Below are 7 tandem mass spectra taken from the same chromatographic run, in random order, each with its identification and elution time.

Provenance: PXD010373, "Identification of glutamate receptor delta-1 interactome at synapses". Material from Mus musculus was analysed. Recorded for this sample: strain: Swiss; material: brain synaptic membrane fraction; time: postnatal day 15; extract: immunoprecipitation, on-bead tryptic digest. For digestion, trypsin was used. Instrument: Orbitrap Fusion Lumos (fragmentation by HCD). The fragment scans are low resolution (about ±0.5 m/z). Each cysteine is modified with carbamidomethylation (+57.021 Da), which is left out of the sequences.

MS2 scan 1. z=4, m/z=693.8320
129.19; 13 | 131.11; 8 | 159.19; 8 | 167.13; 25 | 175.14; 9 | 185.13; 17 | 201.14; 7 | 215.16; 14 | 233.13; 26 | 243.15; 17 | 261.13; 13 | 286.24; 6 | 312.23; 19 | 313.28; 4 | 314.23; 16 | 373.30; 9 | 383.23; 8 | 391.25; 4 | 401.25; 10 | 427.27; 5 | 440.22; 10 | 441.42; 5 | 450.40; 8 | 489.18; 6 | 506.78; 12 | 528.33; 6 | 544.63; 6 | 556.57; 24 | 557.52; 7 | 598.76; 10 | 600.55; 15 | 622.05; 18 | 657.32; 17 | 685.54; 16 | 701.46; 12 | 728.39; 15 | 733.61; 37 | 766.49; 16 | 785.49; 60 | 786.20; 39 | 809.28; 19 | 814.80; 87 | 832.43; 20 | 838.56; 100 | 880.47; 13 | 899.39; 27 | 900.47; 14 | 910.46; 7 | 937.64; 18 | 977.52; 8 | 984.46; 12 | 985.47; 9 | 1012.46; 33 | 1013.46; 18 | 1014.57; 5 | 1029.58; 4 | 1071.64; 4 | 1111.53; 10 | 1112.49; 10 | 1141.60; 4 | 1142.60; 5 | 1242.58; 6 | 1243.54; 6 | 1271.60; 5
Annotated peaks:
| m/z | ion |
|---|---|
| 175.14 | y1 |
| 312.23 | y2 |
| 427.27 | y3 |
| 657.32 | y5 |
| 899.39 | y7 |
| 450.40 | y7++ |
| 1012.46 | y8 |
| 506.78 | y8++ |
| 1111.53 | y9 |
| 556.57 | y9++ |
| 1242.58 | y10 |
| 622.05 | y10++ |
| 814.80 | y21+++ |
| 838.56 | y22+++ |
| 261.13 | b2 |
| 131.11 | b2++ |
| 937.64 | b17++ |
| 243.15 | b2-H2O |
| 314.23 | b3-H2O |
| 401.25 | b4-H2O |
| 1271.60 | b12-H2O |
| 233.13 | a2 |
| 391.25 | a4 |
| 733.61 | y18+++ or y12-H2O++ |
| 785.49 | y6 or y20+++ |
| 900.47 | y7 M+1 |
| 1013.46 | y8 M+1 |
Peptide candidates:
- EMASGVNTRIDDLQMVLNQTEDHR - confident, 99%
RT (min): 68.3

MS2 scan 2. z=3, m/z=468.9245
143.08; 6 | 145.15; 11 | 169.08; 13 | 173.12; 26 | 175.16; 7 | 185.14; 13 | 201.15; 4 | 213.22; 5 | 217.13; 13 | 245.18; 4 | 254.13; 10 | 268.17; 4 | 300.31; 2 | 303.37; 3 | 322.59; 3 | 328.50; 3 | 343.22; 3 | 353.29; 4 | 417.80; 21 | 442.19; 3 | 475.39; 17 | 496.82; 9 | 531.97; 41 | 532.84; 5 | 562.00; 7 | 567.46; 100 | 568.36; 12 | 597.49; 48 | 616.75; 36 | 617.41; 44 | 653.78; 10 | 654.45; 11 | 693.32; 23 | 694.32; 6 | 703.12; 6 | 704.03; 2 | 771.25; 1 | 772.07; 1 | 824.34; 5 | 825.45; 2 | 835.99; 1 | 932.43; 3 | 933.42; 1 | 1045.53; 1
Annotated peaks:
| m/z | ion |
|---|---|
| 175.16 | y1 |
| 303.37 | y3 |
| 353.29 | y6++ |
| 417.80 | y7++ |
| 475.39 | y8++ |
| 531.97 | y9++ |
| 567.46 | y10++ |
| 616.75 | y11++ |
| 173.12 | b2 |
| 343.22 | b4 |
| 442.19 | y4-NH3 |
| 932.43 | y8-NH3 |
| 254.13 | b3-H2O |
| 145.15 | a2 |
| 933.42 | y8-NH3 M+1 |
Peptide candidates:
- ATVALDEVFRAGR - confident, 99%
RT (min): 55.3

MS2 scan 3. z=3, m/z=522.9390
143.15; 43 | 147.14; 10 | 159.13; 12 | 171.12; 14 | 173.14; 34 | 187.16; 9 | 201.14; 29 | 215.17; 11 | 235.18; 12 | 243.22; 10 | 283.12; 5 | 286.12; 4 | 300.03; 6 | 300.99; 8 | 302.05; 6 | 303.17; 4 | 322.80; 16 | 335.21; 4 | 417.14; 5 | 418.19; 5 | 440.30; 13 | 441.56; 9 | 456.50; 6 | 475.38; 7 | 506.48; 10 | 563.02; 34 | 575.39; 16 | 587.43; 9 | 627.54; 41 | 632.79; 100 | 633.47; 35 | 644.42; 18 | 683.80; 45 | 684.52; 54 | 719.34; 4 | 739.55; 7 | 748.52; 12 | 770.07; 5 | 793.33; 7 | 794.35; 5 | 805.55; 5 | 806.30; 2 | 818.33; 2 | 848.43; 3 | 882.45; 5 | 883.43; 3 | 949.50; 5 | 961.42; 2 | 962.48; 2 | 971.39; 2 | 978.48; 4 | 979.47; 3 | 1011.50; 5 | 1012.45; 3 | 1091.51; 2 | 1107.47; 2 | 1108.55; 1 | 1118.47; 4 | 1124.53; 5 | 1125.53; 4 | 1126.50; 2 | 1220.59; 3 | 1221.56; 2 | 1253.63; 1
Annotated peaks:
| m/z | ion |
|---|---|
| 147.14 | y1 |
| 719.34 | y6 |
| 882.45 | y7 |
| 441.56 | y7++ |
| 1011.50 | y8 |
| 506.48 | y8++ |
| 1124.53 | y9 |
| 563.02 | y9++ |
| 1253.63 | y10 |
| 627.54 | y10++ |
| 683.80 | y11++ |
| 456.50 | y11+++ |
| 748.52 | y12++ |
| 201.14 | b2 |
| 848.43 | b7 |
| 1091.51 | b9 |
| 739.55 | y12-H2O++ |
| 173.14 | a2 |
| 286.12 | a3 |
| 883.43 | y7 M+1 |
| 1012.45 | y8 M+1 |
| 1125.53 | y9 M+1 |
Peptide candidates:
- AEIELEYSRSLEK - confident, 99%
RT (min): 42.2

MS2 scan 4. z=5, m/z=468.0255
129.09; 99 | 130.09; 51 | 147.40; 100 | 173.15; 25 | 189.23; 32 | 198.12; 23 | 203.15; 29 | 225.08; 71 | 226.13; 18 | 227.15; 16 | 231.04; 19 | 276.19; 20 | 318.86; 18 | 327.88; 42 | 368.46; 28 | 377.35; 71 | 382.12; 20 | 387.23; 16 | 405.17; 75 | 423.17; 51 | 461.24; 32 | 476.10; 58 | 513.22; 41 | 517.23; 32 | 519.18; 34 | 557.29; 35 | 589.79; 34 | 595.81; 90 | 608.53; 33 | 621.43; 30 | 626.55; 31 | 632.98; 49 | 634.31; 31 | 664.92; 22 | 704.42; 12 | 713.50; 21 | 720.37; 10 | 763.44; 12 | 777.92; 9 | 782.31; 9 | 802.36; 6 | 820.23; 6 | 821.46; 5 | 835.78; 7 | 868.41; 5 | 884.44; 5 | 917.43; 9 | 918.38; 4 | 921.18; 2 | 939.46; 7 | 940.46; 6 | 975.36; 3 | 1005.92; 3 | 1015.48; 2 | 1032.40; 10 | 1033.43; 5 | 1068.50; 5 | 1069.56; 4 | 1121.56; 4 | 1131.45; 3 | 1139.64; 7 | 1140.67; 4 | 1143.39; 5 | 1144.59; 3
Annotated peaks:
| m/z | ion |
|---|---|
| 276.19 | y2 |
| 517.23 | y4 |
| 327.88 | y5++ |
| 377.35 | y6++ |
| 868.41 | y7 |
| 939.46 | y8 |
| 1068.50 | y9 |
| 1139.64 | y10 |
| 634.31 | y11++ |
| 713.50 | y13++ |
| 476.10 | y13+++ |
| 777.92 | y14++ |
| 519.18 | y14+++ |
| 835.78 | y15++ |
| 557.29 | y15+++ |
| 595.81 | y16+++ |
| 225.08 | b2 |
| 423.17 | b4 |
| 782.31 | b7 |
| 129.09 | y1-H2O |
| 387.23 | y3-NH3 |
| 1121.56 | y10-H2O |
| 704.42 | y13-H2O++ |
| 405.17 | b4-H2O |
| 1140.67 | y10 M+1 |
Peptide candidates:
- HSPTEDDESAKAEADVHLKEK - confident, 99%
RT (min): 21.4

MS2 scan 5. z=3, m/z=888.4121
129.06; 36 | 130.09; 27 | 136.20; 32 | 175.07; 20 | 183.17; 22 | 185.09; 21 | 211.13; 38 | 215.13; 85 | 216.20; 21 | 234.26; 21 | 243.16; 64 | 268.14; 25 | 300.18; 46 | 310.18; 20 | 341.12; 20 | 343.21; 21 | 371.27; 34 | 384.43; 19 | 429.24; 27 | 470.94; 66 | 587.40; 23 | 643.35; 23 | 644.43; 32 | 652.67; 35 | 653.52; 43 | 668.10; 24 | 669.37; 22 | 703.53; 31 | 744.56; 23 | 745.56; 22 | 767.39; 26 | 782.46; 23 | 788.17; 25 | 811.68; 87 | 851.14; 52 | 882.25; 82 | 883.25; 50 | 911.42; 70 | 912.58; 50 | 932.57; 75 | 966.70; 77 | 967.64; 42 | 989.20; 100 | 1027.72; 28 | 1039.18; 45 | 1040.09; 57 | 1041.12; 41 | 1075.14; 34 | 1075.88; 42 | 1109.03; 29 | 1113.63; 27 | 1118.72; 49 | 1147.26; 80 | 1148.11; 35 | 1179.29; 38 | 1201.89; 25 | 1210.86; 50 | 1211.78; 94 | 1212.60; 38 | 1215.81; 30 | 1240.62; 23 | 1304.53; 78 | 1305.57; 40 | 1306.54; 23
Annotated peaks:
| m/z | ion |
|---|---|
| 234.26 | y2 |
| 653.52 | y6 |
| 1304.53 | y11 |
| 932.57 | y16++ |
| 989.20 | y17++ |
| 1075.14 | y19++ |
| 1118.72 | y20++ |
| 1147.26 | y21++ |
| 243.16 | b2 |
| 300.18 | b3 |
| 371.27 | b4 |
| 1113.63 | b21++ |
| 1215.81 | b23++ |
| 129.06 | y1-H2O |
| 669.37 | b8-H2O |
| 782.46 | b9-H2O |
| 215.13 | a2 |
| 343.21 | a4 |
| 136.20 | Imm-Y |
| 1305.57 | y11 M+1 |
Peptide candidates:
- LEGAGSATIAEVEMPFYEDKSGM[+15.9949]SK - fairly confident, 95%
RT (min): 70.1

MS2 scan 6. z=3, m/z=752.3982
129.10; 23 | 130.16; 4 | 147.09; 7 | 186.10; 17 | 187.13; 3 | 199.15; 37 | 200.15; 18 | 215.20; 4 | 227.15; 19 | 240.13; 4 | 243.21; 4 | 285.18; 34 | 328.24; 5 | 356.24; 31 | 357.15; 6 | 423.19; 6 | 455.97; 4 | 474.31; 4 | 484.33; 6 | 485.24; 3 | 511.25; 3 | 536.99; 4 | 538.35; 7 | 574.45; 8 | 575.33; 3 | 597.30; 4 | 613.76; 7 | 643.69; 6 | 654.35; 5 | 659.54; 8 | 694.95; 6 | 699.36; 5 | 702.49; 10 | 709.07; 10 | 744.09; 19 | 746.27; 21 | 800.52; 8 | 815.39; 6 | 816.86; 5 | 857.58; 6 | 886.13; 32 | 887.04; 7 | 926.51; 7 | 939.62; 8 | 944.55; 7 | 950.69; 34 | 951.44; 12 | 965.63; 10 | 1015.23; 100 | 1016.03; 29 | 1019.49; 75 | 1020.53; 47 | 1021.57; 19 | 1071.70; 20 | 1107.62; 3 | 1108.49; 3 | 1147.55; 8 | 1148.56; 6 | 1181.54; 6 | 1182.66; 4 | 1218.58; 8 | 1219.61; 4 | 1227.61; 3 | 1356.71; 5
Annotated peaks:
| m/z | ion |
|---|---|
| 147.09 | y1 |
| 744.09 | y12++ |
| 800.52 | y13++ |
| 857.58 | y14++ |
| 886.13 | y15++ |
| 950.69 | y16++ |
| 1015.23 | y17++ |
| 1071.70 | y18++ |
| 227.15 | b2 |
| 356.24 | b3 |
| 1227.61 | b11 |
| 129.10 | y1-H2O |
| 199.15 | a2 |
| 328.24 | a3 |
| 709.07 | y18-H2O+++ or y18-NH3+++ |
| 357.15 | b3 M+1 |
Peptide candidates:
- LLEEGNIEEAEVQKQRIEK - confident, 99%
RT (min): 38.9

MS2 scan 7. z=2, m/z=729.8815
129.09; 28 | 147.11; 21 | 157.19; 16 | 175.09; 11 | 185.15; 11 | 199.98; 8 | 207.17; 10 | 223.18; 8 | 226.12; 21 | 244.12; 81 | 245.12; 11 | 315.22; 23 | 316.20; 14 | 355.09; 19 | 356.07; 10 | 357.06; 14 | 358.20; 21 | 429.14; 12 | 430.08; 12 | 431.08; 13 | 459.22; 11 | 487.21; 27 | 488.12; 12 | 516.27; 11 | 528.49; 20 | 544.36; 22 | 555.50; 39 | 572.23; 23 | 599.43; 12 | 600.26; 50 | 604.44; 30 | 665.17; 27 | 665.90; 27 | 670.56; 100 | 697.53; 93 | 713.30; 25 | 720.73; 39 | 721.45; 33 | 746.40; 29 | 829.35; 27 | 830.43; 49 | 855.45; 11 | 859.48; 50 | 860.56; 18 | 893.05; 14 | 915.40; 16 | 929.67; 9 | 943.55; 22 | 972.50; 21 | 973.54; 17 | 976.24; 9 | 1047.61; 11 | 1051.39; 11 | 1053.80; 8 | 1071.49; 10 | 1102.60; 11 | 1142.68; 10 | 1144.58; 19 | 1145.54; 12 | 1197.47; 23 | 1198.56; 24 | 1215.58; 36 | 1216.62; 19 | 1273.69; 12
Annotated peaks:
| m/z | ion |
|---|---|
| 147.11 | y1 |
| 244.12 | y2 |
| 315.22 | y3 |
| 544.36 | y5 |
| 746.40 | y7 |
| 859.48 | y8 |
| 972.50 | y9 |
| 555.50 | y10++ |
| 487.21 | b4 |
| 600.26 | b5 |
| 713.30 | b6 |
| 915.40 | b8 |
| 1144.58 | b10 |
| 1215.58 | b11 |
| 129.09 | y1-H2O |
| 226.12 | y2-H2O |
| 1198.56 | b11-NH3 |
| 207.17 | a2 |
| 459.22 | a4 |
| 572.23 | a5 |
| 720.73 | precursor-H2O++ |
| 488.12 | b4 M+1 |
| 860.56 | y8 M+1 |
| 1145.54 | b10 M+1 |
| 1216.62 | b11 M+1 |
Peptide candidates:
- SFDHLISDTKAPK - confident, 99%
RT (min): 30.3